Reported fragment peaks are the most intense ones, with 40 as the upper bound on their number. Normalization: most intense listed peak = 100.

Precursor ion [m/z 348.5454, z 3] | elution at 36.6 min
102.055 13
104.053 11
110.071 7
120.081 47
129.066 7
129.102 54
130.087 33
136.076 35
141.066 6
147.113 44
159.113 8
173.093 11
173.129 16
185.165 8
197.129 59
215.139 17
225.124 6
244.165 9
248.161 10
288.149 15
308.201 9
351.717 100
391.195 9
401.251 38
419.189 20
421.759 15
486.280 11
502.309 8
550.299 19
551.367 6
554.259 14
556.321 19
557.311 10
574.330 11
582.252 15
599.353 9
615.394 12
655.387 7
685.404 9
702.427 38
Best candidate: ELVSLRAQK (confidence 0.99)
Chemical formula: C45H82N14O14 | Precursor mass error: +0.8 ppm | Bonds covered: 5 of 8 | From protein: Thimet oligopeptidase (Thop1, Q8C1A5) | Precursor neutral mass: 1042.614 Da
Peak identities:
y1	147.113
y4	502.309
y5	615.394
y5++	308.201
y6	702.427
y6++	351.717
y7++	401.251
y1-H2O	129.102
y1-NH3	130.087
y6-NH3	685.404
b2-H2O	225.124
a1	102.055
a2	215.139

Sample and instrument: The specimen is from Mus musculus. Digestion enzyme: trypsin. Instrument = Q Exactive HF; fragmentation = HCD.